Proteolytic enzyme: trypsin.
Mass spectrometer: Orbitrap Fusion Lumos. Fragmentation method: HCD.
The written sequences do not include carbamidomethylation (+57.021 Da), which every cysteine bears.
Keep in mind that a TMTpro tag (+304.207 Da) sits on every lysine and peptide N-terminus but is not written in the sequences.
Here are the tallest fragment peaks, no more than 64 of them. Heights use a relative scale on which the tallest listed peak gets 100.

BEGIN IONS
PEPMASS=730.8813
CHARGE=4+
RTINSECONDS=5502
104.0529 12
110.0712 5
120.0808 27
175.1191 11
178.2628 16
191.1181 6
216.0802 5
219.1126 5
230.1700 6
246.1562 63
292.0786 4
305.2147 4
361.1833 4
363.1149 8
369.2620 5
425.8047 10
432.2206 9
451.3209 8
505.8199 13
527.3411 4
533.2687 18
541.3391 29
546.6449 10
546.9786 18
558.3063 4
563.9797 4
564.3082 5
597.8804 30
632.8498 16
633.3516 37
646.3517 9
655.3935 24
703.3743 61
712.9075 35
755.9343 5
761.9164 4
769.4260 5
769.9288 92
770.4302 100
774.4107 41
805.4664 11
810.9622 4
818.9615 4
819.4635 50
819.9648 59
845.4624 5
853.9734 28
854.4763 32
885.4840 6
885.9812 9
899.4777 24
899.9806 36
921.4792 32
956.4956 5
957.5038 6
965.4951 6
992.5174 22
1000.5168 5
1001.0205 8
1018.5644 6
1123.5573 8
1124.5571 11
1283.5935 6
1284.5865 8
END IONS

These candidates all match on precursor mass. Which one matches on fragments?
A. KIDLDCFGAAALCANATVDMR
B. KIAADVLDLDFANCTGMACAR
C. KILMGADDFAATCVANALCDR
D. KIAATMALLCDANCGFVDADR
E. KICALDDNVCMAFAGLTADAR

Select E (KICALDDNVCMAFAGLTADAR).

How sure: 0.99
Fragment annotation: {"104.05": "immonium M", "120.08": "immonium F", "175.12": "y(1)", "191.12": "AF-CO internal", "219.11": "AF internal", "246.16": "y(2)", "292.08": "CM internal", "305.21": "intact tag", "361.18": "y(3)", "363.11": "CMA internal", "369.26": "b(1) 2+", "425.80": "b(2) 2+", "432.22": "y(4)", "505.82": "b(3) 2+", "533.27": "y(5)", "541.34": "b(4) 2+", "597.88": "b(5) 2+", "646.35": "y(6)", "655.39": "b(6) 2+", "703.37": "y(7)", "712.91": "b(7) 2+", "769.93": "b(8) 2+", "770.43": "b(8) 2+ 13C", "774.41": "y(8)", "819.46": "b(9) 2+", "819.96": "b(9) 2+ 13C", "899.48": "b(10) 2+", "899.98": "b(10) 2+ 13C", "921.48": "y(9)", "992.52": "y(10)", "1000.52": "b(12) 2+", "1001.02": "b(12) 2+ 13C", "1123.56": "y(11)", "1124.56": "y(11) 13C", "1283.59": "y(12)", "1284.59": "y(12) 13C"}